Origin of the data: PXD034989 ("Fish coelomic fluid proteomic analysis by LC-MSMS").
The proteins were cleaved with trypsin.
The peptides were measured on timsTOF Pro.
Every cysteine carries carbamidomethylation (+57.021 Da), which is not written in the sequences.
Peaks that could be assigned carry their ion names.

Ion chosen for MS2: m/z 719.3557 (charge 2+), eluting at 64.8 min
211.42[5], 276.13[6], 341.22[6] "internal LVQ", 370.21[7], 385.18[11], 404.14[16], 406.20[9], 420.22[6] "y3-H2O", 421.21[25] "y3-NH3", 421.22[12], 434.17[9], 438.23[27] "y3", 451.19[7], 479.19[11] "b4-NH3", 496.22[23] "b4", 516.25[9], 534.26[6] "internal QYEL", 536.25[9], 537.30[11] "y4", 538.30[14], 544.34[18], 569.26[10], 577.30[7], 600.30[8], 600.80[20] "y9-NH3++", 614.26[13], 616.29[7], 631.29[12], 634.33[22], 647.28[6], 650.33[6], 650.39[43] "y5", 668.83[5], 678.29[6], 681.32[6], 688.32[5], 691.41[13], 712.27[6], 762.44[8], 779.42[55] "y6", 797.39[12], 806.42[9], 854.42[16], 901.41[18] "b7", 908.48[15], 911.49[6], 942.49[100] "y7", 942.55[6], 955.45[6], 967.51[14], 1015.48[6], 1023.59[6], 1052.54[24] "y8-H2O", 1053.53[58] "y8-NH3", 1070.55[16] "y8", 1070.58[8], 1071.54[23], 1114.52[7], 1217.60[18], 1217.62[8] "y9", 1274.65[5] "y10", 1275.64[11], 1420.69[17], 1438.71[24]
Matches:
1. YGFQYELVQYK	almost certain
Calculated mass: 1436.6976 Da
Mass error: -0.5 ppm
Share of listed intensity explained: 49%
Backbone bonds with an ion: 8 of 10
Stretches of unproven order: Q9-K11